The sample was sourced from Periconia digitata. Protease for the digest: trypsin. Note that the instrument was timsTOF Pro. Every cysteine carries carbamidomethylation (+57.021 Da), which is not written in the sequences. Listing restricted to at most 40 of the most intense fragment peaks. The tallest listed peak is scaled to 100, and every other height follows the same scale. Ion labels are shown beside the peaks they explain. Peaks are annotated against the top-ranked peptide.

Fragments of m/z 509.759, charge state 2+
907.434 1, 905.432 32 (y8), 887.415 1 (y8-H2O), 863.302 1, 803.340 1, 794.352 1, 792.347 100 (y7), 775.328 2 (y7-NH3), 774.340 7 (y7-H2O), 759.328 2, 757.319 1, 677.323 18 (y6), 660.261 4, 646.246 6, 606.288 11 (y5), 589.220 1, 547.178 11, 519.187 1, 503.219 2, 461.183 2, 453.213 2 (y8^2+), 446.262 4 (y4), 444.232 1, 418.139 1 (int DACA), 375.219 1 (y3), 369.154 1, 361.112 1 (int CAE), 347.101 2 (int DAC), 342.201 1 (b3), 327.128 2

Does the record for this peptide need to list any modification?
None to report.

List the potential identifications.
LLDACAEVK (prob. 99%)

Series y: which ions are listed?
y3, y4, y5, y6, y7 and y8.

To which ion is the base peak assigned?
That's y7 at m/z 792.347, in other words the last 7 residues (DACAEVK), charge 1+.

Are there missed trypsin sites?
No missed cleavages.

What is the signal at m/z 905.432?
The peak at m/z 905.432 belongs to y8, i.e. the last 8 residues (LDACAEVK), charge 1+.